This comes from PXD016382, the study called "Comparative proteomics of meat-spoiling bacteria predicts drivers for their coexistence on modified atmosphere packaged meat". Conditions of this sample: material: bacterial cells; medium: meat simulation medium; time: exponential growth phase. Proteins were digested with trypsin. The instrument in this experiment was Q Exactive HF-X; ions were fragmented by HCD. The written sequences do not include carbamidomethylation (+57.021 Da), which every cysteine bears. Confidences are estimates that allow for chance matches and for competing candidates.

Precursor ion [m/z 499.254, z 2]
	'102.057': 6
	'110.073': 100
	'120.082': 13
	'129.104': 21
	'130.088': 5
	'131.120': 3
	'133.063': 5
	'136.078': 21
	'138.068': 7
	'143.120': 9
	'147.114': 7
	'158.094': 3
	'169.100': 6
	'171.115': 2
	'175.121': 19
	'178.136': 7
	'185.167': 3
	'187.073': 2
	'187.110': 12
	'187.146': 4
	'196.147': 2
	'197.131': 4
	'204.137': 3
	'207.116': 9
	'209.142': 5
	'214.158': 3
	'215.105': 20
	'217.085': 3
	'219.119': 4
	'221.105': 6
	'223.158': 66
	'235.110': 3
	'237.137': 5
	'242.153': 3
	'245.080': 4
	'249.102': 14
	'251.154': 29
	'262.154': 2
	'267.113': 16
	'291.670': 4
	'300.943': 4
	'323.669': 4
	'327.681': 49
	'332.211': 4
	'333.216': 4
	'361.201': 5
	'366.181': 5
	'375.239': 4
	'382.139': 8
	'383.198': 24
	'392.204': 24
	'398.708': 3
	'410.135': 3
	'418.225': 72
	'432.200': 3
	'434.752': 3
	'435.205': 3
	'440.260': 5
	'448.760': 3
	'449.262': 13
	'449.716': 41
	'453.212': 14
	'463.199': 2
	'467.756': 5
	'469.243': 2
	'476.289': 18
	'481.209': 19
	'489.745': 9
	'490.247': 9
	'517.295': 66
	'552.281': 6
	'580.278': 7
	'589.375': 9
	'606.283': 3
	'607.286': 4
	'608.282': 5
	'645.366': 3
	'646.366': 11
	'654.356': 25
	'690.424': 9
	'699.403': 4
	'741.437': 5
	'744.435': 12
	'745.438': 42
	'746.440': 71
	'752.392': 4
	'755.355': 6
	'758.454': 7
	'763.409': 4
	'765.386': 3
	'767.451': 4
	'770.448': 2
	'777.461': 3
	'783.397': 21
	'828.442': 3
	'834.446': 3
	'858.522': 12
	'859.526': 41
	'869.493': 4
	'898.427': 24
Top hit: VDEHVGWR
Confidence: very high
Close rivals: none in contention
Explained intensity: 51%; Bond coverage: 7 of 7; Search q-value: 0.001; Species: Carnobacterium maltaromaticum; Order not fixed by the main ion series: none
Annotated peaks: 102.057 immonium E, 110.073 immonium H, 158.094 y1-NH3, 175.121 y1, 187.110 a2, 209.142 int(HV-CO), 215.105 b2, 217.085 int(DE-CO), 237.137 int(HV), 245.080 int(DE), 249.102 int(EH-H2O), 267.113 int(EH), 327.681 y5^2, 361.201 y2, 366.181 int(EHV), 382.139 int(DEH), 383.198 y6-H2O^2, 392.204 y6^2, 418.225 y3, 449.716 y7^2, 453.212 a4, 463.199 b4-H2O, 481.209 b4, 490.247 prec-H2O^2, 517.295 y4, 552.281 a5, 580.278 b5, 654.356 y5, 765.386 y6-H2O, 783.397 y6, 898.427 y7